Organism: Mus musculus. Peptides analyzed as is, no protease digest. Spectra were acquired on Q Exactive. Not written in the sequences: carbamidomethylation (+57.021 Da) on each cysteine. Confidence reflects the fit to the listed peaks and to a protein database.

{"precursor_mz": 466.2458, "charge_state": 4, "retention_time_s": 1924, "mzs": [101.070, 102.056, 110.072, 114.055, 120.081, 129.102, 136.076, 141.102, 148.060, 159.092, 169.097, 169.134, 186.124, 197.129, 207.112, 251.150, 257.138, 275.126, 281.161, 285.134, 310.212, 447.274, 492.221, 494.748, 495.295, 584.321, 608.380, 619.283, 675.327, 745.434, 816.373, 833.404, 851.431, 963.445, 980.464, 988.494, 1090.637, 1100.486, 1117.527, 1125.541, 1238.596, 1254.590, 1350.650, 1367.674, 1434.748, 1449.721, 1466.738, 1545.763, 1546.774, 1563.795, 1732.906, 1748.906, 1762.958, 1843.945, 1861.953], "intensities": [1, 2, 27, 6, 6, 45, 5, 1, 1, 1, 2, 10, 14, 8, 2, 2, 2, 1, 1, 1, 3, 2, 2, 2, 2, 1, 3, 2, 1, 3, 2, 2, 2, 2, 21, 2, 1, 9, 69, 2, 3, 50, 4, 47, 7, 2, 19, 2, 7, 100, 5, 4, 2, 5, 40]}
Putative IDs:
  (ac)-AGKPVLHHFNARGRME (99%)
Calculated monoisotopic mass: 1860.9530 Da
Precursor error: +0.6 ppm
Fragment matches: {"y1": 148.06, "y4": 492.22, "y7": 833.40, "y8": 980.46, "y9": 1117.53, "y10": 1254.59, "y11": 1367.67, "y12": 1466.74, "y13": 1563.80, "y15": 1748.91, "b1": 114.06, "b5": 495.30, "b6": 608.38, "b7": 745.43, "y7-NH3": 816.37, "y8-NH3": 963.45, "y10-NH3^2+": 619.28, "y11-NH3": 1350.65, "y11-H2O^2+": 675.33, "y12-NH3": 1449.72, "y13-H2O": 1545.76, "y13-NH3": 1546.77, "b3-H2O": 281.16, "precursor": 1861.95, "int. PV-CO": 169.13, "int. GK": 186.12, "int. PV": 197.13, "int. LH": 251.15, "int. HF-CO": 257.14, "int. HH": 275.13, "int. HF": 285.13, "int. PVL": 310.21, "int. PVLH": 447.27, "imm(E)": 102.06, "imm(H)": 110.07, "imm(F)": 120.08}